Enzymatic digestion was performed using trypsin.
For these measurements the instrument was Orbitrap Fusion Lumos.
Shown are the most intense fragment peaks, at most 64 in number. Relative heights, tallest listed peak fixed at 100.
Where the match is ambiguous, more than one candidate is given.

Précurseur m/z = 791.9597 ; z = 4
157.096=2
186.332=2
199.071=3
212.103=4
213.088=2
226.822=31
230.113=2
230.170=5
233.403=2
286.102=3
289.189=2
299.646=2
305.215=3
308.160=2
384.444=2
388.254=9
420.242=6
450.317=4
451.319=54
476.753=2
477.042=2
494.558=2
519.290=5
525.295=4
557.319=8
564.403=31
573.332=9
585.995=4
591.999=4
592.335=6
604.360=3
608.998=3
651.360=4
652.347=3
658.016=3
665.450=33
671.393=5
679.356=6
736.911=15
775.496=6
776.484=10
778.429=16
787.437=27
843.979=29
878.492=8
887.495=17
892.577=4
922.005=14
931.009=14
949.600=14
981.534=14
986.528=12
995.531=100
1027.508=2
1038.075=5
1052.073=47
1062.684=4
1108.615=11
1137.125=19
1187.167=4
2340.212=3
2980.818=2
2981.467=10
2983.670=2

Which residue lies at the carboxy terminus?
K, lysine.

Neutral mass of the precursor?
It comes to 3163.810 Da, via (m/z − 1.00728) × 4.

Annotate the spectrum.
* 157.096 = int GV
* 212.103 = int QT-H2O
* 230.113 = int QT
* 305.215 = tag ion
* 388.254 = y4-H2O 2+
* 420.242 = b1
* 451.319 = y1
* 564.403 = y2
* 573.332 = b8 2+
* 604.360 = b3
* 665.450 = y3
* 671.393 = b10 2+
* 736.911 = b11 2+
* 775.496 = y4-H2O
* 776.484 = y4-NH3
* 778.429 = b12-H2O 2+
* 787.437 = b12 2+
* 843.979 = b13 2+
* 878.492 = b14-H2O 2+
* 887.495 = b14 2+
* 892.577 = y5
* 922.005 = b15-H2O 2+
* 931.009 = b15 2+
* 949.600 = y6
* 986.528 = b16-H2O 2+
* 995.531 = b16 2+
* 1052.073 = b17 2+
* 1062.684 = y7
* 1108.615 = b18 2+
* 1137.125 = b19 2+

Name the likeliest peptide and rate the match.
- [TMTpro]-DIANTGLRPVMTLSSEIIGVQTLK[TMTpro] [confident, 99%]

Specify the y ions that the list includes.
y1, y2, y3, y5, y6 and y7.

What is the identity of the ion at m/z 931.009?
m/z 931.009 is b15 2+: the first 15 residues (DIANTGLRPVMTLSS), charge 2+.

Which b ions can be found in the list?
b1, b3, b8, b10, b11, b12, b13, b14, b15, b16, b17, b18 and b19.